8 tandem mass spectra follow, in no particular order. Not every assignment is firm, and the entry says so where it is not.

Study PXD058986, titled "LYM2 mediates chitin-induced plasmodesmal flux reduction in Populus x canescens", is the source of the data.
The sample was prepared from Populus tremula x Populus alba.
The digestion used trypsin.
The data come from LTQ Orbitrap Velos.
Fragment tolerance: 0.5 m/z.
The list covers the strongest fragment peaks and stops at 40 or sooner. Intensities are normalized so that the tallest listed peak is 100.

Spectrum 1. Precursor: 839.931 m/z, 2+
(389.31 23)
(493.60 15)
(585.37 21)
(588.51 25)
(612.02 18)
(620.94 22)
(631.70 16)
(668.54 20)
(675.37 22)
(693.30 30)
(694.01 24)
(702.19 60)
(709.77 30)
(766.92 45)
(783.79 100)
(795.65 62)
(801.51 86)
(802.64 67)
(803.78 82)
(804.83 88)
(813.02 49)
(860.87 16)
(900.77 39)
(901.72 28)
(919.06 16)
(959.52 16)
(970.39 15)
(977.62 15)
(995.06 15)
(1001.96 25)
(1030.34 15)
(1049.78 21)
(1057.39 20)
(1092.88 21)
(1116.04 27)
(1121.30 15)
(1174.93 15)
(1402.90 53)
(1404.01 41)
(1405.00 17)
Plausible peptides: {"IYN(deam)GDNTVGELLIEK": "95%"}
PTMs: deamidation on N3
Calculated mass: 1677.8461 Da
Share of listed intensity explained: 38%
Order taken from the database: N3-D5, G9-L12, I13-K15
Peaks accounted for: [(389.31, "y3"), (693.30, "y13-H2O++"), (702.19, "y13++"), (783.79, "y14++"), (801.51, "y7"), (900.77, "y8"), (901.72, "y8 isotope"), (1001.96, "y9"), (1116.04, "y10"), (1402.90, "y13"), (1404.01, "y13 isotope")]

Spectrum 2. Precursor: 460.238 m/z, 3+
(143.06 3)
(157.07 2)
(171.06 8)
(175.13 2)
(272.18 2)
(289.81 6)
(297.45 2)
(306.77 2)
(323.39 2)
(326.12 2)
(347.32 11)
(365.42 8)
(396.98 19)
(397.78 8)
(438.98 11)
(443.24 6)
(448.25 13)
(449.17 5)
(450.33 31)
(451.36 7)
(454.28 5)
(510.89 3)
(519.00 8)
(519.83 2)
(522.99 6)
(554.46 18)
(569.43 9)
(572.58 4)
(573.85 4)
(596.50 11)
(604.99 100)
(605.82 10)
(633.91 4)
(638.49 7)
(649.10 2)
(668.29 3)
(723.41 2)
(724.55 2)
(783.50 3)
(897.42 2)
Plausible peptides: {"GITAEDVN(deam)GAFRK": "95%"}
PTMs: deamidation on N8
Calculated mass: 1377.6888 Da
Share of listed intensity explained: 61%
Order taken from the database: G1-I2, E5-D6, G9-A10, F11-K13
Peaks accounted for: [(143.06, "a2"), (171.06, "b2"), (272.18, "b3"), (289.81, "y5++"), (347.32, "y6++"), (396.98, "y7++"), (450.33, "y3"), (451.36, "y3 isotope"), (519.00, "y9++"), (554.46, "y10++"), (604.99, "y11++"), (668.29, "b7-H2O")]

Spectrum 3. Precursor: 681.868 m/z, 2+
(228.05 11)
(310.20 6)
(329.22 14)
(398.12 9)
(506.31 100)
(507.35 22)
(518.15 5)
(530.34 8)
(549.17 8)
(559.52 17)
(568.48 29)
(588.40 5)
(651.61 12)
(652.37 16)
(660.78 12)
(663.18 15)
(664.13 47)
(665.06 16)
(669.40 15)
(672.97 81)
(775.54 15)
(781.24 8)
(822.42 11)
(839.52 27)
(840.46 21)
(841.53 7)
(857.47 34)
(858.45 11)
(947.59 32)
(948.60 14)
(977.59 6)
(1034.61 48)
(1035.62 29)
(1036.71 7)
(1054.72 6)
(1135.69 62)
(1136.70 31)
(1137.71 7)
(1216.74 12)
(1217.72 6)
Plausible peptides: {"NLTSN(deam)GVGLPVYK": "90%"}
PTMs: deamidation on N5
Calculated mass: 1361.7191 Da
Share of listed intensity explained: 72%
Order taken from the database: N1-L2, N5-G6, V7-L9, P10-V11
Peaks accounted for: [(228.05, "b2"), (310.20, "y2"), (329.22, "b3"), (398.12, "b4-H2O"), (506.31, "y4"), (507.35, "y4 isotope"), (518.15, "y10++"), (559.52, "y11-H2O++"), (568.48, "y11++"), (588.40, "b6"), (669.40, "b7-H2O"), (672.97, "p-H2O++"), (775.54, "y7"), (839.52, "b9-H2O"), (857.47, "b9"), (858.45, "b9 isotope"), (947.59, "y9"), (948.60, "y9 isotope"), (1034.61, "y10"), (1135.69, "y11"), (1136.70, "y11 isotope"), (1216.74, "b12"), (1217.72, "b12 isotope")]

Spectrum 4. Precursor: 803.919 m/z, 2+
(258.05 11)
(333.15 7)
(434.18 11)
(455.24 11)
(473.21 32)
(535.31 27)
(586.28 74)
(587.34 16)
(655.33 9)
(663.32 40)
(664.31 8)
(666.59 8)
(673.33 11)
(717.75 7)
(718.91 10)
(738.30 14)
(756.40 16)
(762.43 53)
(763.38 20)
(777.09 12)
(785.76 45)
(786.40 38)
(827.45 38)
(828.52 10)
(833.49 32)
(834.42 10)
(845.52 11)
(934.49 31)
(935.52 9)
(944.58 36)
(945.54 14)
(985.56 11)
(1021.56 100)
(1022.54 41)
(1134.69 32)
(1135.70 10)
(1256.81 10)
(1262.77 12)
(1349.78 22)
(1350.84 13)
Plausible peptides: {"(cam)-ISSQISTAVQTTGEK": "85%"}
PTMs: carbamidomethylation on the N-terminus
Calculated mass: 1605.8210 Da
Share of listed intensity explained: 86%
Source protein: Uncharacterized protein (D5086_002217, A0ACC4D150)
Order taken from the database: G13-K15
Peaks accounted for: [(258.05, "b2"), (333.15, "y3"), (434.18, "y4"), (455.24, "b4-H2O"), (473.21, "b4"), (535.31, "y5"), (586.28, "b5"), (587.34, "b5 isotope"), (655.33, "b6-H2O"), (663.32, "y6"), (664.31, "y6 isotope"), (666.59, "y13-H2O++"), (673.33, "b6"), (718.91, "y14++"), (756.40, "b7-H2O"), (762.43, "y7"), (763.38, "y7 isotope"), (827.45, "b8-H2O"), (828.52, "b8-H2O isotope"), (833.49, "y8"), (834.42, "y8 isotope"), (845.52, "b8"), (934.49, "y9"), (935.52, "y9 isotope"), (944.58, "b9"), (945.54, "b9 isotope"), (1021.56, "y10"), (1022.54, "y10 isotope"), (1134.69, "y11"), (1135.70, "y11 isotope"), (1256.81, "b12-H2O"), (1262.77, "y12"), (1349.78, "y13"), (1350.84, "y13 isotope")]

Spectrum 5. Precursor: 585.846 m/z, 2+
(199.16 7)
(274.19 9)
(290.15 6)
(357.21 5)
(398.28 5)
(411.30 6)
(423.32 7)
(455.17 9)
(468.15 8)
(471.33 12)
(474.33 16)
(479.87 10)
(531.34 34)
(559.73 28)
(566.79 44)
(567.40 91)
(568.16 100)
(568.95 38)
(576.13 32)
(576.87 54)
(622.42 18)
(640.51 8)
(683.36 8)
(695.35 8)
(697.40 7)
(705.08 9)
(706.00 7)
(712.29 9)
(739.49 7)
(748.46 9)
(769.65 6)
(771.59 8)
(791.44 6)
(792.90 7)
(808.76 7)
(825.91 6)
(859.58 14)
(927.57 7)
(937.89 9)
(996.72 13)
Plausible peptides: {"(fo)-LAVNTIGSLVR": "80%"}
Peaks accounted for: [(274.19, "y2"), (398.28, "a4"), (474.33, "y4"), (479.87, "y9++"), (531.34, "y5"), (576.87, "p-H2O++"), (622.42, "b6-H2O"), (640.51, "b6"), (697.40, "b7"), (859.58, "y8"), (996.72, "b10")]

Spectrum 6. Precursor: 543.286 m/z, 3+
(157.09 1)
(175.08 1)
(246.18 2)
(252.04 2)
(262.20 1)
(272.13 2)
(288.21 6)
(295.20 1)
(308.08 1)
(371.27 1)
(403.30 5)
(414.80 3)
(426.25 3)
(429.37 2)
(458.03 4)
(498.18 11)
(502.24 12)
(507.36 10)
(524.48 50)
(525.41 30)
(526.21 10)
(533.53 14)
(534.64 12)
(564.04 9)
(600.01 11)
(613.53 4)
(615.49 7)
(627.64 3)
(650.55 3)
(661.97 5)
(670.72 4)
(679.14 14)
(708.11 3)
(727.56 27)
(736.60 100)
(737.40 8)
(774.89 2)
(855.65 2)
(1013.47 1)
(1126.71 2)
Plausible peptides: {"GVN(deam)GTVAHEFIVDLR": "95%"}
PTMs: deamidation on N3
Calculated mass: 1626.8366 Da
Share of listed intensity explained: 71%
Order taken from the database: V6-F10, L14-R15
Peaks accounted for: [(272.13, "b3"), (288.21, "y2"), (403.30, "y3"), (498.18, "b10-H2O++"), (502.24, "y4"), (507.36, "b10++"), (524.48, "y14+++"), (564.04, "b11++"), (600.01, "y10++"), (613.53, "b12++"), (615.49, "y5"), (650.55, "y11++"), (661.97, "b13-H2O++"), (679.14, "y12++"), (727.56, "b14++ or y13-H2O++"), (736.60, "y13++"), (1013.47, "b10"), (1126.71, "b11")]

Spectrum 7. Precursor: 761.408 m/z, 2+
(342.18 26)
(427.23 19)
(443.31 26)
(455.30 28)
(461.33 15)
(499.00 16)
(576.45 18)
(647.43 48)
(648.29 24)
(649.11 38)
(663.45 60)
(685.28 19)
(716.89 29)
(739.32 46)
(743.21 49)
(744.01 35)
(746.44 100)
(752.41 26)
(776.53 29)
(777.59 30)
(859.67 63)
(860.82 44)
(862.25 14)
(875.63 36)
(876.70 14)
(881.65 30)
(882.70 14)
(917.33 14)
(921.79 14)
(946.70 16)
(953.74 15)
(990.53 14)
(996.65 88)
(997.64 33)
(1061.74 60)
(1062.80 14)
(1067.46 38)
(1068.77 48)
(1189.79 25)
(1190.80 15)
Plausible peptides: {"(fo)-VVDLAHIVADQWK": "85%"}
PTMs: formylation on the N-terminus
Calculated mass: 1520.7987 Da
Share of listed intensity explained: 64%
Order taken from the database: V1-D3, W12-K13
Peaks accounted for: [(342.18, "b3"), (443.31, "y3-H2O"), (455.30, "b4"), (461.33, "y3"), (499.00, "y8++"), (576.45, "y4"), (647.43, "y5"), (648.29, "y5 isotope"), (663.45, "b6"), (746.44, "y6"), (752.41, "p-H2O++"), (776.53, "b7"), (859.67, "y7"), (860.82, "y7 isotope"), (875.63, "b8"), (876.70, "b8 isotope"), (946.70, "b9"), (996.65, "y8"), (997.64, "y8 isotope"), (1061.74, "b10"), (1062.80, "b10 isotope"), (1189.79, "b11"), (1190.80, "b11 isotope")]

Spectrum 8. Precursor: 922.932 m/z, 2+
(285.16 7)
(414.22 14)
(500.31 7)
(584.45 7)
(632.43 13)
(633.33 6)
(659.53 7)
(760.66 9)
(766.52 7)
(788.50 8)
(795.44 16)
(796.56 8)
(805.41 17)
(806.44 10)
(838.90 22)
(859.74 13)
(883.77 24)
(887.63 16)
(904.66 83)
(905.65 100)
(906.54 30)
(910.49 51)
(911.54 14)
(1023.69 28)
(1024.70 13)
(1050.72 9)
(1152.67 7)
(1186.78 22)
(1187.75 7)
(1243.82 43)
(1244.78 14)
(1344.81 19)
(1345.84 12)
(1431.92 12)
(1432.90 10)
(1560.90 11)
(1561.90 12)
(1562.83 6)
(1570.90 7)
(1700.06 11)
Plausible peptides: {"(cam)-LNESTGYIDYDQLEK": "60%"}
Peaks accounted for: [(285.16, "b2"), (414.22, "b3"), (500.31, "y4-NH3"), (584.45, "b5-H2O"), (632.43, "y5"), (633.33, "y5 isotope"), (659.53, "b6"), (795.44, "y6"), (796.56, "y6 isotope"), (805.41, "b7-NH3"), (806.44, "b7-NH3 isotope"), (910.49, "y7"), (911.54, "y7 isotope"), (1023.69, "y8"), (1024.70, "y8 isotope"), (1050.72, "b9"), (1186.78, "y9"), (1187.75, "y9 isotope"), (1243.82, "y10"), (1244.78, "y10 isotope"), (1344.81, "y11"), (1345.84, "y11 isotope"), (1431.92, "y12"), (1432.90, "y12 isotope"), (1560.90, "y13"), (1561.90, "y13 isotope")]